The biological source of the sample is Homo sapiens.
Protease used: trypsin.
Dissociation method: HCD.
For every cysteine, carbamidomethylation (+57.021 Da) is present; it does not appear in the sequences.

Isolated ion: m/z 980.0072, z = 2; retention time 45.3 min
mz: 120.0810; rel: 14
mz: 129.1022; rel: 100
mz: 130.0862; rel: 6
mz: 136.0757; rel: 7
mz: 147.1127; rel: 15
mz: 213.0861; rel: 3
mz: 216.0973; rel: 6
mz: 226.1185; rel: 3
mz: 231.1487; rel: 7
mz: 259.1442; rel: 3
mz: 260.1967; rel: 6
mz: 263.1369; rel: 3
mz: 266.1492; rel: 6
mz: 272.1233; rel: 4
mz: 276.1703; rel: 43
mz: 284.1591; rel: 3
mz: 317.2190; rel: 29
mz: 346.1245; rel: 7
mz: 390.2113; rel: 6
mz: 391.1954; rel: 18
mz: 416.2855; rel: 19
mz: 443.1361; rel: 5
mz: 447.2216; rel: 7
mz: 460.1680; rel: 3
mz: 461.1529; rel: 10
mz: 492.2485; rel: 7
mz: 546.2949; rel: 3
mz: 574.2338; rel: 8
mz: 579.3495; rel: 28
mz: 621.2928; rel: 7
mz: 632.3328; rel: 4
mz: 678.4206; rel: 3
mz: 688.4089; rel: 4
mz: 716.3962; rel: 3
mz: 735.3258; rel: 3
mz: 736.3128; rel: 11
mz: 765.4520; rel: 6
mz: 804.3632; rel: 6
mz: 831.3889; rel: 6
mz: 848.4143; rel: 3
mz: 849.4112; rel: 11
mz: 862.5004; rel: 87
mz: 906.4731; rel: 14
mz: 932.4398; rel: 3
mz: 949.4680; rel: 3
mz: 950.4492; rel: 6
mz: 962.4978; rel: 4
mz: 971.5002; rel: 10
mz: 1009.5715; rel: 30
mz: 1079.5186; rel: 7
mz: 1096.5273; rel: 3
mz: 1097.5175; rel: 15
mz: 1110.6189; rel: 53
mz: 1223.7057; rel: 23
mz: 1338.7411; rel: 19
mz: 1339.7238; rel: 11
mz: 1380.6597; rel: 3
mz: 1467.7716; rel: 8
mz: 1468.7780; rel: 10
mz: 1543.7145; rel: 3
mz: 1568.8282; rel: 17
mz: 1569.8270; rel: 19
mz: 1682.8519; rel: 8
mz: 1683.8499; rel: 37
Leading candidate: FKN[Deamidated]TEDITFPSVYVGLK
Probability: 0.99
Formula: C92H139N19O28; Explained intensity: 88%; Source protein: Tripartite motif-containing protein 16 (TRIM16, O95361); Organism: Homo sapiens; Neutral mass: 1958.000 Da; Stretches of unproven order: none
Explained peaks:
| m/z | ion |
|---|---|
| 120.0810 | imm F |
| 129.1022 | y1-H2O |
| 130.0862 | y1-NH3 |
| 136.0757 | imm Y |
| 147.1127 | y1 |
| 259.1442 | b2-NH3 |
| 260.1967 | y2 |
| 263.1369 | int(VY) |
| 266.1492 | int(PSV-H2O) |
| 276.1703 | b2 |
| 284.1591 | int(PSV) |
| 317.2190 | y3 |
| 346.1245 | int(N[Deamidated]TE) |
| 391.1954 | b3 |
| 416.2855 | y4 |
| 447.2216 | int(PSVY) |
| 461.1529 | int(N[Deamidated]TED) |
| 492.2485 | b4 |
| 546.2949 | int(PSVYV) |
| 579.3495 | y5 |
| 621.2928 | b5 |
| 678.4206 | y6 |
| 736.3128 | b6 |
| 765.4520 | y7 |
| 831.3889 | b7-H2O |
| 849.4112 | b7 |
| 862.5004 | y8 |
| 906.4731 | y16²⁺ |
| 932.4398 | b8-H2O |
| 950.4492 | b8 |
| 971.5002 | prec-NH3²⁺ |
| 1009.5715 | y9 |
| 1079.5186 | b9-H2O |
| 1097.5175 | b9 |
| 1110.6189 | y10 |
| 1223.7057 | y11 |
| 1338.7411 | y12 |
| 1380.6597 | b12 |
| 1467.7716 | y13 |
| 1468.7780 | y13 isotope |
| 1543.7145 | b13 |
| 1568.8282 | y14 |
| 1569.8270 | y14 isotope |
| 1683.8499 | y15 |